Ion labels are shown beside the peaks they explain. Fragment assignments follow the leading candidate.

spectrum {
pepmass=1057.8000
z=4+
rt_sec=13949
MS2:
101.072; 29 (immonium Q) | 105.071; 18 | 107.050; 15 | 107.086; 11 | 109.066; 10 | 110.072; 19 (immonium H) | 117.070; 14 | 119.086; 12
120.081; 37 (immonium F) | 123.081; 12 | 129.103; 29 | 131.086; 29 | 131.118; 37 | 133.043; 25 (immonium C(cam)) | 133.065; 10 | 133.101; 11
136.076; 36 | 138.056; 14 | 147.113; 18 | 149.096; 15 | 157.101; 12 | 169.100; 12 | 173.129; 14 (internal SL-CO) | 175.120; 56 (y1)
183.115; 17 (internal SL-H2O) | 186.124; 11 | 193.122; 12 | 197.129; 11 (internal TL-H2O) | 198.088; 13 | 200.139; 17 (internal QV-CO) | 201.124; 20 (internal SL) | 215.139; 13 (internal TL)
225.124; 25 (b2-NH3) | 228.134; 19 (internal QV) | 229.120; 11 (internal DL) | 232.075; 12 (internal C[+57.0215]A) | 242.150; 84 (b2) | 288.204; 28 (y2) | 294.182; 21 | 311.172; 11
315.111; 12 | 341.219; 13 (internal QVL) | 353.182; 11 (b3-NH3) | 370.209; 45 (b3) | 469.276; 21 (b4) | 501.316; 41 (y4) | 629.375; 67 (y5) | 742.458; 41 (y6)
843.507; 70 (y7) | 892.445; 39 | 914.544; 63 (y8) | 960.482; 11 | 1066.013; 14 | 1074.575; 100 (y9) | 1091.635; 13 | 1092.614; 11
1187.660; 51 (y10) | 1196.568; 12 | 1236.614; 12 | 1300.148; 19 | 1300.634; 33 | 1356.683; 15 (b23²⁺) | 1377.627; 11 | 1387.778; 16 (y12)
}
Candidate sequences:
* LQQVLQMESHIQSTSDRIQFNDLQSLLC[+57.0215]ATLQNVLR selected as M+1 (prob. 90%)
Elemental formula: C180H300N54O59S2; Explained intensity: 63%; Backbone bonds with an ion: 14 of 35; Species: Homo sapiens; Precursor neutral mass: 4227.171 Da (M+1 peak)

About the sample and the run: Sample source (organism): Homo sapiens. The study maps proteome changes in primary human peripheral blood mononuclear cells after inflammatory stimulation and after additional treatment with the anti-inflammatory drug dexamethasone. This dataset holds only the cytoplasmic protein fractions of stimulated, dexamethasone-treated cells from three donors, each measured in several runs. enzyme=trypsin. Fragmentation = HCD.